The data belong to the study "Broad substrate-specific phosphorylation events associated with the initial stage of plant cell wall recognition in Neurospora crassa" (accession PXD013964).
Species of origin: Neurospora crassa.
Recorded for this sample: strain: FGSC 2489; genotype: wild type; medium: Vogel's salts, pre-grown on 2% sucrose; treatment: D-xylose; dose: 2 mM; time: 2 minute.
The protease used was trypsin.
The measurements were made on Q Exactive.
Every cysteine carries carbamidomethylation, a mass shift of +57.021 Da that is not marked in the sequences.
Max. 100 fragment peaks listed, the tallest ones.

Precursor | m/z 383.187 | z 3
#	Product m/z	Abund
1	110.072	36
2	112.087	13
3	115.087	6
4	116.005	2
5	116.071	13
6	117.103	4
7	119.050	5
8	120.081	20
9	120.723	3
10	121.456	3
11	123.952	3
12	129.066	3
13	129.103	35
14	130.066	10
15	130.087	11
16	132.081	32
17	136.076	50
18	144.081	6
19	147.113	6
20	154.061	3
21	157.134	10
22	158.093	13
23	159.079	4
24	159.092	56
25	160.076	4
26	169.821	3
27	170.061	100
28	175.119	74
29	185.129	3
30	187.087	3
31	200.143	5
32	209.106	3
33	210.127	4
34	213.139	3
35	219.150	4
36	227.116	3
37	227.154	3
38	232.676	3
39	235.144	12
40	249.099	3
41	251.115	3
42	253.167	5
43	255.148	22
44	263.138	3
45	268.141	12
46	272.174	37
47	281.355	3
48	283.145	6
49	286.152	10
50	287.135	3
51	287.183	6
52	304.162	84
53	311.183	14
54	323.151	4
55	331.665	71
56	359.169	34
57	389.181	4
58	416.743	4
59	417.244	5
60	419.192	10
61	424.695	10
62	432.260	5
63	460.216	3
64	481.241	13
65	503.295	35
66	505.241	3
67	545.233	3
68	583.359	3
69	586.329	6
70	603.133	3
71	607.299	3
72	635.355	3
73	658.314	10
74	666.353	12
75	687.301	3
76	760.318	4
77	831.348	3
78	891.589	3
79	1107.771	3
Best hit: WLADSRDER
Probability correct: 0.98
Mods: none
Chemical formula: C48H74N16O17
Share of listed intensity explained: 42%
Bond coverage: 7 of 8
Protein match: Succinate dehydrogenase [ubiquinone] iron-sulfur subunit, mitochondrial (tca-10, V5IQY5)
Position in protein: 228-236
Taxon: Neurospora crassa
Measured neutral mass: 1146.539 Da
Ions assigned: 112.09 = imm R-NH3, 158.09 = y1-NH3, 159.09 = imm W, 175.12 = y1, 272.17 = a2, 286.15 = y2-H2O, 287.14 = y2-NH3, 304.16 = y2, 323.15 = y5-NH3 2+, 331.67 = y5 2+, 359.17 = DSR internal, 389.18 = y6 2+, 419.19 = y3, 424.70 = y7 2+, 481.24 = y8 2+, 760.32 = y6-NH3, 831.35 = y7-NH3